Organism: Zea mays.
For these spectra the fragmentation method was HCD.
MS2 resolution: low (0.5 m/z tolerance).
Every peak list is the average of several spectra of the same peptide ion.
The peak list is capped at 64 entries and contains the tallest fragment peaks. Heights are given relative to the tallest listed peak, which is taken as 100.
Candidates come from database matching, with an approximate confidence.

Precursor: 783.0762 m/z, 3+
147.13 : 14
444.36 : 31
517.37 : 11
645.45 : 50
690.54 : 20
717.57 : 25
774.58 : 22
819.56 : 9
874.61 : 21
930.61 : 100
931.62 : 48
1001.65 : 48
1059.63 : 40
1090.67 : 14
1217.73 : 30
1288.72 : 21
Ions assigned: y5 = 645.45, y8 = 930.61, y9 = 1001.65, y11 = 1217.73, y12 = 1288.72, b4 = 444.36, b8 = 874.61, b10 = 1059.63
Plausible peptides: {"SKLDPAVYGQAESAITAEVLER": "90%"}
PTMs: none | Backbone bonds with an ion: 7 of 21